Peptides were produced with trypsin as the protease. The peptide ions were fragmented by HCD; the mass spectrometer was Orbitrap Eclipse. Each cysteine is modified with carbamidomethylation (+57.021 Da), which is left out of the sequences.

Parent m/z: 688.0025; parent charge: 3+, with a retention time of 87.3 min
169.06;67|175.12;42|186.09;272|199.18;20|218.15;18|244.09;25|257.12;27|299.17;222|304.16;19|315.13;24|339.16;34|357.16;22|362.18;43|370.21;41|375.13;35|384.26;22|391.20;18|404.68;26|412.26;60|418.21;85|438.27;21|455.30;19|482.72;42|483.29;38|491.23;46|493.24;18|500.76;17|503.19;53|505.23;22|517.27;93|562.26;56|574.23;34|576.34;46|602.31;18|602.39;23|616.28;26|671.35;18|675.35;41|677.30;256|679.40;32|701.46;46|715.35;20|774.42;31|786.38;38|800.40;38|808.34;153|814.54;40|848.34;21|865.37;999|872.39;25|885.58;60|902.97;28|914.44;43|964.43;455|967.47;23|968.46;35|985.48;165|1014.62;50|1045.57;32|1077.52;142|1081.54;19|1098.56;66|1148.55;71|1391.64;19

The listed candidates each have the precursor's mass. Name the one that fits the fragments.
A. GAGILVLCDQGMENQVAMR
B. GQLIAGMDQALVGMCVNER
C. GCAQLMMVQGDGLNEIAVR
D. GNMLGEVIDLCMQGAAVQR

B, peptide GQLIAGMDQALVGMCVNER.

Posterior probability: 0.99
Assignments:
y7: 865.37
y8: 964.43
b2: 186.09
y5: 677.30
b3: 299.17
b10: 985.48
y6: 808.34
y9: 1077.52
y4: 517.27
y3: 418.21
y10: 1148.55
b2-NH3: 169.06
b11: 1098.56
b4: 412.26
internal CVNE: 503.19
b9: 914.44
y1: 175.12
y8(2+): 482.72
b5: 483.29
b8: 786.38
b10-NH3: 968.46
internal MDQ: 375.13
y5(2+): 339.16
y6(2+): 404.68
internal DQ: 244.09
internal DQA: 315.13
b10-H2O: 967.47
a4: 384.26
y7-NH3: 848.34
b11-NH3: 1081.54
y12: 1391.64
a5: 455.30
y2: 304.16
b7: 671.35